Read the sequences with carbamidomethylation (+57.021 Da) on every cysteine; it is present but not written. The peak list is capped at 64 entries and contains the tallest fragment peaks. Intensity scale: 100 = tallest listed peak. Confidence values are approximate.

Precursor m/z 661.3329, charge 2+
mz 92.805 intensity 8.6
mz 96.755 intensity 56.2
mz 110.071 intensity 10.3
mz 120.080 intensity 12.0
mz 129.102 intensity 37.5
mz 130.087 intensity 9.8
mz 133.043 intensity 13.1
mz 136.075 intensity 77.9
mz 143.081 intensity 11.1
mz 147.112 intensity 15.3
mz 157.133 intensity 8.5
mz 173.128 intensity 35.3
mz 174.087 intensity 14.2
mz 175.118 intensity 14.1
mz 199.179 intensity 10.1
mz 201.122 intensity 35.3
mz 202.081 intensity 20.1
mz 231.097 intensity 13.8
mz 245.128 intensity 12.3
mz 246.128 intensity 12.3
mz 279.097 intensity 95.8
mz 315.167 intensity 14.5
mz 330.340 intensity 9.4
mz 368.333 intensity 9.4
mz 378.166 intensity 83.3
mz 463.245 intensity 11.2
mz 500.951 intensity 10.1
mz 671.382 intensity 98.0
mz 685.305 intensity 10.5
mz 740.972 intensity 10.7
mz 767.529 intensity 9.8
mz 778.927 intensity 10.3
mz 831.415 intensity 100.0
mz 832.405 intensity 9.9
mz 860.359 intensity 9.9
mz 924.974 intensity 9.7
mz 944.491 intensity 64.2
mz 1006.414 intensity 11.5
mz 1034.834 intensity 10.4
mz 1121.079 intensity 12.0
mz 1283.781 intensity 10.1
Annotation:
ion	m/z
immonium C(cam)	133.043
immonium Y	136.075
y1	175.118
b2	279.097
b3	378.166
y6	671.382
y7	831.415
y8	944.491
Plausible peptides:
1. YDVICPVQTAR (prob. 0.99)
Modifications: only the fixed ones; Calculated monoisotopic mass: 1320.6496 Da; Precursor error: +1.2 ppm; Explained intensity: 53%; Protein: Proline iminopeptidase (TRIADDRAFT_22406, B3RT62); Residues: 271-281; Observed mass: 1320.651 Da

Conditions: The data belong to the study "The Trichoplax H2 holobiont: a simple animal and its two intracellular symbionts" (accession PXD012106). Sample species: Trichoplax sp. H2. Conditions of this sample: material: whole animals. The protease used was trypsin. Fragmentation by HCD; spectra measured on Q Exactive.